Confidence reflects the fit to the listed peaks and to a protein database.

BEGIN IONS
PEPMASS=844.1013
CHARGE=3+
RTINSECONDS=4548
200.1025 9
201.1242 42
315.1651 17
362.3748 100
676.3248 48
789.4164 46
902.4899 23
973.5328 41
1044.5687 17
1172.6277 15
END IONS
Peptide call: SINPDEAVAYGAAVQAAILSNE[+14.0157]GGAK
Confidence: 0.35
Other candidates: another sequence or form (confidence 0.65)
Observed mass: 2529.282 Da
Ions assigned:
ion	m/z
y7	676.3248
y8	789.4164
b2	201.1242
y10	973.5328
y9	902.4899
b3	315.1651
y11	1044.5687
y12	1172.6277
QA internal	200.1025

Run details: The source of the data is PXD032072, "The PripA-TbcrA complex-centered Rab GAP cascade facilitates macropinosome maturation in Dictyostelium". Organism: Dictyostelium discoideum. Proteolytic enzyme: trypsin. Measured on Q Exactive (HCD).